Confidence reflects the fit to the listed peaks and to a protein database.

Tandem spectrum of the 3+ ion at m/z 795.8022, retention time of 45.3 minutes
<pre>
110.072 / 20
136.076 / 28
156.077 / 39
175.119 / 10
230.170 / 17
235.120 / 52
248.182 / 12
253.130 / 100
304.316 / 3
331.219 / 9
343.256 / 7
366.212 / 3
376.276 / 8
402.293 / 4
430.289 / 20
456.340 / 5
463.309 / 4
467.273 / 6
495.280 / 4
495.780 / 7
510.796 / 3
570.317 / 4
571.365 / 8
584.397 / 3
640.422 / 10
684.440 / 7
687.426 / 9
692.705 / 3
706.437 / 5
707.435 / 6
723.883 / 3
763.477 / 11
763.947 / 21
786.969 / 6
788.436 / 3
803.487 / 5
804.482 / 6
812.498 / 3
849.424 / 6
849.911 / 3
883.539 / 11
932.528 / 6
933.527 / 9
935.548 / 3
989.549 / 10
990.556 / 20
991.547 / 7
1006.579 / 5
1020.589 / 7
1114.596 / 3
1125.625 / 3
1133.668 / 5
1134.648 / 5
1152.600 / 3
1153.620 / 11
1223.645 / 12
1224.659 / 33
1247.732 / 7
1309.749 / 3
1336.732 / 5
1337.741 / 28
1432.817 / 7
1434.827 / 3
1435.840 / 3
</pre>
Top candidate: [TMT6plex]-LVEPQNQTLLHAQPIVSIR
Match probability: 0.90
Other possibilities: none in contention
Monoisotopic mass: 2384.3743 Da
Precursor mass error: +4.4 ppm
Bonds covered: 8 of 18
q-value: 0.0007
Organism: Rattus norvegicus
Observed mass: 2384.385 Da
Fragment ions:
mz,ion
110.072,Imm-H
230.170,whole tag
883.539,y8
175.119,y1
571.365,b3
684.440,y6
343.256,b1
1020.589,y9
1133.668,y10
812.498,y7
510.796,y9²⁺

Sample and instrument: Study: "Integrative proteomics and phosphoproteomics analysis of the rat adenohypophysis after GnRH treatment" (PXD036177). The sample under study is from Rattus norvegicus. Recorded for this sample: material: adenohypophysis; multiplexed conditions: negative control and GnRH (gonadorelin) treated. Digestion of the proteins employed trypsin. Recorded with HCD fragmentation (instrument: Q Exactive HF).